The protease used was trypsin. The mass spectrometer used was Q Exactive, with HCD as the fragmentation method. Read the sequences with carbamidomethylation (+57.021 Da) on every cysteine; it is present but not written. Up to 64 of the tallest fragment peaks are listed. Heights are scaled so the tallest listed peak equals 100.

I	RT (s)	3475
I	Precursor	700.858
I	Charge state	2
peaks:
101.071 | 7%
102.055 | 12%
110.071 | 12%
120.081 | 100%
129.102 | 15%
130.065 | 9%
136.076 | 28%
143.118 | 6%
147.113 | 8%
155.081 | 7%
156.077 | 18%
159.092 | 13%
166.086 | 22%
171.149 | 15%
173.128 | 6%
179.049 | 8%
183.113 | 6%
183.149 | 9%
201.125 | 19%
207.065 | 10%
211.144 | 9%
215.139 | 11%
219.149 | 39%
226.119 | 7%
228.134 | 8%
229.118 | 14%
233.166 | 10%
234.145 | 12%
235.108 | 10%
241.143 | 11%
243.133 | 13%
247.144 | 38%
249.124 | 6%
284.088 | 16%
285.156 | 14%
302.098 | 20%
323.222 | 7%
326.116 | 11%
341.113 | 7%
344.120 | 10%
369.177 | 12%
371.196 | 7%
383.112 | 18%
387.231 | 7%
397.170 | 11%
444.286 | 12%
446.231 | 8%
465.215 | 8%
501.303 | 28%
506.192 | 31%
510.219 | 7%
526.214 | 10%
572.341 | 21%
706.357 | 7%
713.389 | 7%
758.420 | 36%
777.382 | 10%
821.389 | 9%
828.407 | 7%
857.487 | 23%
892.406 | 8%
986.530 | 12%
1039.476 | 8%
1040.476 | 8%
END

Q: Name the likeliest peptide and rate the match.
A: EGDLEVWAGPLSK
Probability: 0.99

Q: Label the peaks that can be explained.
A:
a1: 102.06
y1-H2O: 129.10
y1: 147.11
imm. W: 159.09
int AGP: 226.12
y2: 234.15
b3-H2O: 284.09
b3: 302.10
y7-NH3++: 371.20
b4-H2O: 397.17
y4: 444.29
y5: 501.30
b5-H2O: 526.21
y6: 572.34
y7: 758.42
y8: 857.49
y9: 986.53

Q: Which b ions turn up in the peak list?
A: b3.